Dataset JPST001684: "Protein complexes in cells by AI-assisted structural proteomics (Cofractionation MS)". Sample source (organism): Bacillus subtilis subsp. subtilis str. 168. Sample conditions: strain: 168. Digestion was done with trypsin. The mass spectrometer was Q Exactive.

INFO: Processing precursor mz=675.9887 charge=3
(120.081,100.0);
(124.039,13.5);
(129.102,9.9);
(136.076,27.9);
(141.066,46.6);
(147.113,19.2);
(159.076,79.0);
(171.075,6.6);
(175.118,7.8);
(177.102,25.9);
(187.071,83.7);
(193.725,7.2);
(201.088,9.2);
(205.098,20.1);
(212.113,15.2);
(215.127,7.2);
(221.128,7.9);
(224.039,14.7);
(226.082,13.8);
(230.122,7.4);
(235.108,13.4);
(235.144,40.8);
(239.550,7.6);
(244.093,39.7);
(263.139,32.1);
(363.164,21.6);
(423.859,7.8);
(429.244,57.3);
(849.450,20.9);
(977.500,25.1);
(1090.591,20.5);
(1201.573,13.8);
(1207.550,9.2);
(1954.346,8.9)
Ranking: {"GEGFTSFVSEGDRVEPGQK": 0.90}
Formula: C87H132N24O32 | Theoretical neutral mass: 2024.9439 Da | Error: +0.2 ppm | Protein match: PTS system glucose-specific EIICBA component (ptsG, P20166) | Organism: Bacillus subtilis | Precursor neutral mass: 2024.944 Da | Order not fixed by the main ion series: G1-E2, F4-V8, S9-E15, P16-Q18
Assigned peaks:
- 120.081: immonium F
- 129.102: y_1-H2O
- 147.113: y_1
- 159.076: a_2
- 177.102: internal GF-CO
- 187.071: b_2
- 205.098: internal GF
- 215.127: y_4++
- 226.082: b_3-H2O
- 235.108: internal SF
- 244.093: b_3
- 429.244: y_4
- 1201.573: y_11